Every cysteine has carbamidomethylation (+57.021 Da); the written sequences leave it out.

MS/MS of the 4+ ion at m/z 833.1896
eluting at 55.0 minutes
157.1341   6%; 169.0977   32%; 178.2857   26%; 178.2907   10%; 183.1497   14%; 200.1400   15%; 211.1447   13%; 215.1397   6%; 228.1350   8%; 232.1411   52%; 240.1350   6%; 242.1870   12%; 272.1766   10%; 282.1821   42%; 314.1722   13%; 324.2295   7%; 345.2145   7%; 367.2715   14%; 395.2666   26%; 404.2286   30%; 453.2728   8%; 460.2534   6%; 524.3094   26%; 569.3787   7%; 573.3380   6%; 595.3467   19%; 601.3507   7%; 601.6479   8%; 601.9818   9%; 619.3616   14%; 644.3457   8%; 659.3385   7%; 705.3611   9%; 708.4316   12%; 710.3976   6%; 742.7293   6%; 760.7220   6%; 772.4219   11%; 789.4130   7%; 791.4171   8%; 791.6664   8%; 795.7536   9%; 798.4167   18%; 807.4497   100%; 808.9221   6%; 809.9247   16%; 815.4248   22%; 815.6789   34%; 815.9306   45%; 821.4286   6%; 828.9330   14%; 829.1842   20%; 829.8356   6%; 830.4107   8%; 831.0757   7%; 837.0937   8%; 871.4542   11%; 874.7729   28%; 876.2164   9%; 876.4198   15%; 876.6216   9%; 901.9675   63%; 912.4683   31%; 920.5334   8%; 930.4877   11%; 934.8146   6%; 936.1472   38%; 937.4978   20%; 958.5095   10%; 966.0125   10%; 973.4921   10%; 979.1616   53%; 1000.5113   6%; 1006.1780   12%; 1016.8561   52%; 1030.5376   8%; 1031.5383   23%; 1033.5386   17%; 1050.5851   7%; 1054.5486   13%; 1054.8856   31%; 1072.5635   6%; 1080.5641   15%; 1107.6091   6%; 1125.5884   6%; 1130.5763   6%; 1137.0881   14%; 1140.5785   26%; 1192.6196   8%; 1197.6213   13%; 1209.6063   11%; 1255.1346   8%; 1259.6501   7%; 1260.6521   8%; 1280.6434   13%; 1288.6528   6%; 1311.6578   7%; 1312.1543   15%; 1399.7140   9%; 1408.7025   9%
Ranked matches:
1) APILEALNDLGYEKPSPIQAECIPHLLN(deam)GR [98%]
PTMs: deamidation on N28
Formula: C148H237N39O46S
Precursor mass error: +5.0 ppm
Explained intensity: 73%
Backbone bonds with an ion: 24 of 29
From protein: ATP-dependent RNA helicase DeaD (deaD, Q8XA87)
Taxon: Escherichia coli
Measured neutral mass: 3328.729 Da
Ions assigned: [(807.4497, "y7"), (901.9675, "y16 2+"), (979.1616, "y26 3+"), (232.1411, "y2"), (1016.8561, "y27 3+"), (815.9306, "y29 4+ M+2"), (282.1821, "b3"), (936.1472, "y25 3+"), (815.6789, "y29 4+ M+1"), (169.0977, "b2"), (912.4683, "y24 3+"), (1054.8856, "y28 3+ M+1"), (404.2286, "y7 2+"), (874.7729, "y23 3+"), (1140.5785, "y20 2+"), (524.3094, "b5"), (395.2666, "b4"), (815.4248, "y29 4+"), (937.4978, "b9"), (829.1842, "prec-NH3 4+ M+1"), (595.3467, "b6"), (798.4167, "y21 3+"), (1033.5386, "b28 3+"), (809.9247, "y14 2+"), (1080.5641, "y9"), (1312.1543, "y23 2+ M+1"), (200.1400, "LN-CO internal"), (183.1497, "PI-CO internal"), (828.9330, "prec-NH3 4+"), (367.2715, "a4"), (211.1447, "PI internal"), (1280.6434, "y11"), (1054.5486, "y28 3+"), (314.1722, "LEA internal"), (708.4316, "b7"), (1209.6063, "y10"), (966.0125, "y17 2+"), (601.9818, "y16 3+ M+1"), (1399.7140, "b13"), (1408.7025, "y12"), (228.1350, "LN internal"), (644.3457, "y17 3+"), (920.5334, "y8"), (453.2728, "PILE internal"), (601.6479, "y16 3+"), (1030.5376, "y18 2+"), (324.2295, "PIL internal"), (1311.6578, "y23 2+"), (1050.5851, "b10"), (1125.5884, "b21 2+"), (573.3380, "y5"), (710.3976, "y6"), (460.2534, "y4"), (760.7220, "y20 3+"), (1107.6091, "b11")]

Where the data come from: This one is from Escherichia coli. Experimental condition: fraction: peptide SEC fraction 5. Peptides were produced with trypsin as the protease. Mass spectrometer: Orbitrap Fusion Lumos. Fragmentation method: HCD.